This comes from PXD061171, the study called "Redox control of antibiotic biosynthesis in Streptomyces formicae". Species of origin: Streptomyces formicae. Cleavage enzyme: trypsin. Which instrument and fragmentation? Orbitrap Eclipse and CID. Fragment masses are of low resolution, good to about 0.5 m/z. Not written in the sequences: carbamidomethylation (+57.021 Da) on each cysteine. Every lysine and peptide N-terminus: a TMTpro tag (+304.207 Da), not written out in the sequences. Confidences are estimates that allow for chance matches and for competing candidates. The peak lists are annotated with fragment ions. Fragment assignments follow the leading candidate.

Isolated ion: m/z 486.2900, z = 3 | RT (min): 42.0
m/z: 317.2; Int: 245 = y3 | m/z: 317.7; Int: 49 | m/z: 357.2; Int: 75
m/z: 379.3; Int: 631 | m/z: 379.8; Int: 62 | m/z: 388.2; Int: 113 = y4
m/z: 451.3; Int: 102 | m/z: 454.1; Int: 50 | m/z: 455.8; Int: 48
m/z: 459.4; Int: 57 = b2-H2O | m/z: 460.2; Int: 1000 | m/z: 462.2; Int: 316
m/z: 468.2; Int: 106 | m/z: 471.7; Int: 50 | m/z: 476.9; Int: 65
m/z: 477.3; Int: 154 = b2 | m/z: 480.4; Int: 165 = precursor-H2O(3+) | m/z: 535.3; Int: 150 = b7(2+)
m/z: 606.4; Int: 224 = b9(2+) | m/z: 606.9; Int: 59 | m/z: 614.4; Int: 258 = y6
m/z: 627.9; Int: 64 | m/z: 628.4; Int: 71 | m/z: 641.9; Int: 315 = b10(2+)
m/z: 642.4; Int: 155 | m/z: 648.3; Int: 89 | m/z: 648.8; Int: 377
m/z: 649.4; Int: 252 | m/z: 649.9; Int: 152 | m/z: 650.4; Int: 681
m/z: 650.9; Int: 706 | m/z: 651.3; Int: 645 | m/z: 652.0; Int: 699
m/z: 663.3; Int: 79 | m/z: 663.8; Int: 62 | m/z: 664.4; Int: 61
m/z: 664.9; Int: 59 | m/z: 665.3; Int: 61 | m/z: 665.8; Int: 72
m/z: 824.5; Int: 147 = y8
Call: TARPLPEAAAR
Estimated probability: 0.99
Elemental formula: C57[13C]7H110N18[15N]2O18
Calculated mass: 1455.8483 Da
Precursor mass error: -0.1 ppm
Share of listed intensity explained: 21%
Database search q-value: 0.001
Precursor neutral mass: 1455.848 Da
Residues the ladder does not order: T1-A2, P4-L5, P6-E7